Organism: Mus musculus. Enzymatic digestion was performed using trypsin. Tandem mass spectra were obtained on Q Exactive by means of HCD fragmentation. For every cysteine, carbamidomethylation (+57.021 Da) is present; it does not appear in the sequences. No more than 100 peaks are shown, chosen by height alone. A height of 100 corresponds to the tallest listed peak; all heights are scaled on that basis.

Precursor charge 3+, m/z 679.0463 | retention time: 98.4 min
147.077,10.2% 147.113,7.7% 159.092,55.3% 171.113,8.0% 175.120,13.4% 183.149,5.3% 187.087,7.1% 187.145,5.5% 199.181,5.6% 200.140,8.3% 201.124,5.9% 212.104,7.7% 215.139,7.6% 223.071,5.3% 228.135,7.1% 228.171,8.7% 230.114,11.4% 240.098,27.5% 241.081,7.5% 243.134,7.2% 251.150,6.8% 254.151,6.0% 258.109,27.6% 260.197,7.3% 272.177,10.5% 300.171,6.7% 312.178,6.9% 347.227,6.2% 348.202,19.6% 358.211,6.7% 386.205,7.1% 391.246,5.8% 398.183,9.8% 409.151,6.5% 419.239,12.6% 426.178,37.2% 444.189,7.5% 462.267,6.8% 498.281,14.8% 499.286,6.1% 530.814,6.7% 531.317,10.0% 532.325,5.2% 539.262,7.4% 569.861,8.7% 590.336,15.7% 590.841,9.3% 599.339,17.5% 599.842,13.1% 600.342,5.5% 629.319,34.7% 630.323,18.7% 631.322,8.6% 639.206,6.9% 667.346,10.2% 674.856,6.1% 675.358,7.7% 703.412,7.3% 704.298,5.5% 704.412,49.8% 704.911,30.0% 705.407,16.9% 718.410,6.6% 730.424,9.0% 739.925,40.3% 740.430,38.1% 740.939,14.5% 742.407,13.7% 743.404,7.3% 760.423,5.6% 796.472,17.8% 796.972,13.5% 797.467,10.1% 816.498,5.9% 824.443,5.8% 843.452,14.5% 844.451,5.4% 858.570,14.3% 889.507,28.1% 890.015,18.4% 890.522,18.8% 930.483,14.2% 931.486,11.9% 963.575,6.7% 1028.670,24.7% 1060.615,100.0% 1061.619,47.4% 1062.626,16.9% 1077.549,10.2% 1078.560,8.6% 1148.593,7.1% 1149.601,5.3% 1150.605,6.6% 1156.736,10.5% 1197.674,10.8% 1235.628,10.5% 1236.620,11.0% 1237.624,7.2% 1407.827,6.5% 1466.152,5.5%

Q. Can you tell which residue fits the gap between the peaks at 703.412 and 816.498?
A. The spacing comes out at 113.086. That corresponds to leucine or isoleucine (L/I), residue mass 113.084.

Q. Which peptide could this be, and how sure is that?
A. EQWLAPLHPFLLQSISR, confident

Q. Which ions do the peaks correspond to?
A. 175.120 -> y1, 462.267 -> y4, 590.336 -> y5, 703.412 -> y6, 816.498 -> y7, 963.575 -> y8, 1060.615 -> y9, 530.814 -> y9^2, 1197.674 -> y10, 599.339 -> y10^2, 1407.827 -> y12, 704.412 -> y12^2, 739.925 -> y13^2, 796.472 -> y14^2, 531.317 -> y14^3, 889.507 -> y15^2, 258.109 -> b2, 444.189 -> b3, 358.211 -> y3-NH3, 240.098 -> b2-H2O, 241.081 -> b2-NH3, 426.178 -> b3-H2O, 539.262 -> b4-H2O, 230.114 -> a2, 201.124 -> int(SI), 251.150 -> int(LH), 272.177 -> int(WL-CO), 300.171 -> int(WL), 348.202 -> int(PLH), 419.239 -> int(APLH), 705.407 -> int(PLHPFL), 159.092 -> immonium W, 599.842 -> y10^2 iso1, 600.342 -> y10^2 iso2, 704.911 -> y12^2 iso1, 740.430 -> y13^2 iso1, 796.972 -> y14^2 iso1, 797.467 -> y14^2 iso2, 890.015 -> y15^2 iso1, 890.522 -> y15^2 iso2, 1061.619 -> y9 iso1, 1062.626 -> y9 iso2
Probable second peptide in the scan: LGNTQGIISAFSTIMSVHR/3 at m/z 678.03, with 171.113 -> b2, 312.178 -> y2, 386.205 -> b4, 498.281 -> y4, 629.319 -> y5, 742.407 -> y6, 843.452 -> y7, 930.483 -> y8, 1077.549 -> y9, 1148.593 -> y10, 1235.628 -> y11